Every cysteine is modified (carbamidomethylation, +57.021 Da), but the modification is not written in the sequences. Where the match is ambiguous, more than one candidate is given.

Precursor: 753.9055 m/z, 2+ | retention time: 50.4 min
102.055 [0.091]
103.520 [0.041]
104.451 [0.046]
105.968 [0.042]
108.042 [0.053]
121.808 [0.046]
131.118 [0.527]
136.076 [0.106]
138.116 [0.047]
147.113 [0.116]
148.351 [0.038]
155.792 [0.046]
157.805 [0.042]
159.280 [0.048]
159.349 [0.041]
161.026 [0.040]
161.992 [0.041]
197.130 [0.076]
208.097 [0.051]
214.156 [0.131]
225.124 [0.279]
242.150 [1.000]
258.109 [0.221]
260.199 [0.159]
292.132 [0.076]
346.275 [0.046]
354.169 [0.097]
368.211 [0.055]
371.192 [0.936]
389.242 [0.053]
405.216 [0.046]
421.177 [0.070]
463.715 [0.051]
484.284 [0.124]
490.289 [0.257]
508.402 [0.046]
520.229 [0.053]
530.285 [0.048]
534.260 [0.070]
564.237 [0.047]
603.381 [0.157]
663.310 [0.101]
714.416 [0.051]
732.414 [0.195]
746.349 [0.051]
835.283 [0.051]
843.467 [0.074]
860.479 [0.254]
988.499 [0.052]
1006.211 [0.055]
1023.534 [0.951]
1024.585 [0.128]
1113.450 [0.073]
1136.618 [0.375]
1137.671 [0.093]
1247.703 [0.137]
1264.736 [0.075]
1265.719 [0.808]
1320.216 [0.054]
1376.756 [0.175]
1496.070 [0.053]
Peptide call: LQEIYQELTELK - 70%; else LQEIYQELTQ(deam)LK - 20%
Measured neutral mass: 1505.796 Da
Ion assignments, taking the likeliest candidate:
b2 242.150
y8 1023.534
b3 371.192
y9 1136.618
b2-NH3 225.124
y4 490.289
y7 860.479
int. QE 258.109
y6 732.414
y2 260.199
y5 603.381
a2 214.156
b4 484.284
y1 147.113
immonium Y 136.076
b3-NH3 354.169
immonium E 102.055
int. YQ 292.132
int. QEIY 534.260
y3 389.242
y6-H2O 714.416
int. IYQ 405.216

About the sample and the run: The biological source of the sample is Homo sapiens. Enzyme used for proteolysis: trypsin. Fragmentation method: HCD.